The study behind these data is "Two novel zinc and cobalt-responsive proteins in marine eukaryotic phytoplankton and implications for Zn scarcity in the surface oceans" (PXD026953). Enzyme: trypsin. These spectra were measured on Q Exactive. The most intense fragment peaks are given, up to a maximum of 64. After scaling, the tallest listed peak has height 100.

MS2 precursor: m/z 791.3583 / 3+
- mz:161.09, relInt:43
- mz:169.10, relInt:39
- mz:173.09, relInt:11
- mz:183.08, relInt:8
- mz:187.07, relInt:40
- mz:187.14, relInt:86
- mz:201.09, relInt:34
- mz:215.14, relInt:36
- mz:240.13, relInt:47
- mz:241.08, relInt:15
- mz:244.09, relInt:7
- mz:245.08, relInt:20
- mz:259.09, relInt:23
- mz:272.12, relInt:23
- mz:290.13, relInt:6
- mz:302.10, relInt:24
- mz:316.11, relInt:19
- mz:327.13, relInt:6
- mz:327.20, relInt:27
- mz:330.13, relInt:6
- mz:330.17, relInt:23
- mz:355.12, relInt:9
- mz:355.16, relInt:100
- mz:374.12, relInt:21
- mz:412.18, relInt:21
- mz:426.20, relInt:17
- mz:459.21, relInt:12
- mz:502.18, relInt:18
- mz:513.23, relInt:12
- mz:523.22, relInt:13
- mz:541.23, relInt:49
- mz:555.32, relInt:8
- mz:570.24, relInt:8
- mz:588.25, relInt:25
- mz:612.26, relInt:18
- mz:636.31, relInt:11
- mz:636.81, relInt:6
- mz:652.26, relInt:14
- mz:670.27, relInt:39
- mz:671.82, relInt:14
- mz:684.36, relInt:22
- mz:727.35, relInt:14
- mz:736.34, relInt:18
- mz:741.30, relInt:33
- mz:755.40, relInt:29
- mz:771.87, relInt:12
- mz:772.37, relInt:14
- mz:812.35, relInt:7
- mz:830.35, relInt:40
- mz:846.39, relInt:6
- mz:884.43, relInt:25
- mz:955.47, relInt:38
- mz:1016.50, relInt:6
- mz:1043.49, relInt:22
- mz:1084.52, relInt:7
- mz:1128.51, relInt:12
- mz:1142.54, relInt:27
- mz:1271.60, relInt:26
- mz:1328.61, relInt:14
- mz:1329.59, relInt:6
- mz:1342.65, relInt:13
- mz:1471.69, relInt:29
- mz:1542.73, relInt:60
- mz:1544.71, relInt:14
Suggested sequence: TLDEEPTKEVEAEAPAADGEEAA (prob. 99%)
Molecular formula: C98H154N24O44
Cleavages seen: 12 of 22
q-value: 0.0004
From protein: Urea transporter (THAPSDRAFT_24250, B8C8U3)
Measured neutral mass: 2371.053 Da
Interpreted peaks:
  161.09 y2 +AA
  290.13 y3 +E
  830.35 y9
  1329.59 y14
  215.14 b2 +TL
  330.17 b3 +D
  459.21 b4 +E
  588.25 b5 +E
  1043.49 b9
  1142.54 b10 +V
  1271.60 b11 +E
  636.31 b11(2+)
  1342.65 b12 +A
  671.82 b12(2+)
  1471.69 b13 +E
  736.34 b13(2+)
  1542.73 b14 +A
  771.87 b14(2+)
  272.12 y3-H2O
  812.35 y9-H2O
  570.24 b5-H2O
  727.35 b13-H2O(2+)
  187.14 a2
  240.13 APA internal
  244.09 ADG internal
  302.10 DGE internal
  316.11 GEE internal
  327.20 PTK internal
  330.13 EAE internal
  355.16 PAAD internal
  374.12 DEE internal
  412.18 PAADG internal
  541.23 PAADGE internal
  555.32 PTKEV internal
  684.36 PTKEVE internal
  772.37 b14(2+) iso1